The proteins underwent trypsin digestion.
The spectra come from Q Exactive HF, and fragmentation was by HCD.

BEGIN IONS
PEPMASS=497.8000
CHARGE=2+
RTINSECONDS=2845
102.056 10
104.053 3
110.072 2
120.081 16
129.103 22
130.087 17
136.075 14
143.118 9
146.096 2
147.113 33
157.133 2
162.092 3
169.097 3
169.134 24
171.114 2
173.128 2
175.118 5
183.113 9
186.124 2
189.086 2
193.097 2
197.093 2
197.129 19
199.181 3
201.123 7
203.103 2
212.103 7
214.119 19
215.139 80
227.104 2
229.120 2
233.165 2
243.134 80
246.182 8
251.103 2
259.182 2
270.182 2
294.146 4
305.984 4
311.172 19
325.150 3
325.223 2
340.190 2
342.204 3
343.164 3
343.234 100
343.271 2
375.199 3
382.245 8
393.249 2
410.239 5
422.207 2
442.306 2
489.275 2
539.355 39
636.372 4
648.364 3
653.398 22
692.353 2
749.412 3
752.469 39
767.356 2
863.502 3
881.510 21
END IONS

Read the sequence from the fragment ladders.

Precursor: m/z 497.8000; charge: 2+; neutral mass: 993.585 Da.

y fragments, read from the C-terminus, starting with one water and one proton (19.018):
y1 147.113: +128.095 = K
y2 246.182: +99.069 = V
y3 343.234: +97.052 = P
y4 442.306: +99.072 = V
y5 539.355: +97.049 = P
y6 653.398: +114.043 = N
y7 752.469: +99.071 = V
y8 881.510: +129.041 = E
Difference between MH+ and the last y ion: 113.08 = L/I

Reading from the N-terminal end, the b series starts at a proton (1.007):
b2 243.134: +242.127 = a gap, perhaps E + L/I, or K + N
b3 342.204: +99.070 = V
b ion 749.412: +407.208 = an unassigned stretch
Remainder from the last b ion to MH+ minus water: 227.17 = a gap, perhaps K + V

It matches IEVNPVPVK, which is 993.586 Da by calculation. The steps do not tell L from I, so the letters chosen there are not shown by the ladders.

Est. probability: 99%
Interpreted peaks: 147.113 y1 +K, 246.182 y2 +V, 343.234 y3 +P, 442.306 y4 +V, 539.355 y5 +P, 270.182 y5^2+, 653.398 y6 +N, 752.469 y7 +V, 881.510 y8 +E, 243.134 b2 +IE, 342.204 b3 +V, 749.412 b7, 129.103 y1-H2O, 130.087 y1-NH3, 325.223 y3-H2O, 636.372 y6-NH3, 863.502 y8-H2O, 215.139 a2, 169.134 internal PV-CO, 186.124 internal VN-CO, 197.129 internal PV, 201.123 internal EV-CO, 212.103 internal NP, 214.119 internal VN, 229.120 internal EV, 311.172 internal VNP, 325.150 internal EVN-H2O, 343.164 internal EVN, 393.249 internal PVPV, 410.239 internal VNPV, 102.056 imm E